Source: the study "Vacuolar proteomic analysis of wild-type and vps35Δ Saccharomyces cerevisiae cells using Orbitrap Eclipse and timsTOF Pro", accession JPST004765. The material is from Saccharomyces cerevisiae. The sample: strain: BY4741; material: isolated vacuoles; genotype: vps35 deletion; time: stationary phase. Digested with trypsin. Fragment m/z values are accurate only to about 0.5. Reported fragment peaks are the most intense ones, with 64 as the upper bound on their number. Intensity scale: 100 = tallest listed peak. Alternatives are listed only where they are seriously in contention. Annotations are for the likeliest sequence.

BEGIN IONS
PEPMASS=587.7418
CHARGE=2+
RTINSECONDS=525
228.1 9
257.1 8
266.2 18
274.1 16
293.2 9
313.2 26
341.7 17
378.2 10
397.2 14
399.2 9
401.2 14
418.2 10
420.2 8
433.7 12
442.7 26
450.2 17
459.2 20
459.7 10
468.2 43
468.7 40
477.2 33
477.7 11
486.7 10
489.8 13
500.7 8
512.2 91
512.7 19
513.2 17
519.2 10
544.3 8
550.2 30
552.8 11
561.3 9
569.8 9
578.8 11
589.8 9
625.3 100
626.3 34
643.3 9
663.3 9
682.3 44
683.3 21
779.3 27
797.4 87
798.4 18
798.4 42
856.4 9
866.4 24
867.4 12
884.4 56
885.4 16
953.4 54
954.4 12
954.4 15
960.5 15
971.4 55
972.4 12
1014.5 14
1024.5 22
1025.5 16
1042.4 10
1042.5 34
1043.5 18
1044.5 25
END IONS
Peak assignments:
b2+	266.2
y3-NH3+	274.1
y4+	378.2
b3+	397.2
b4+	512.2
y6+	550.2
p-H2O++	578.8
b5+	625.3
b5+ 13C	626.3
y7+	663.3
b6+	682.3
b6+ 13C	683.3
b7-H2O+	779.3
b7+	797.4
b7+ 13C	798.4
a8+	856.4
b8-H2O+	866.4
b8+	884.4
b8+ 13C	885.4
b9-H2O+	953.4
b9+	971.4
b9+ 13C	972.4
a10+	1014.5
b10-H2O+	1024.5
b10+	1042.5
b10+ 13C	1043.5
Proposed peptide: HQMDLGDSSAN (99%)
Modified residues: none; Calculated mass: 1173.4721 Da; Error: -2.6 ppm; Explained intensity: 58%; From protein: GTP-binding protein YPT31/YPT8 (YPT31, P38555); Residues: 181-191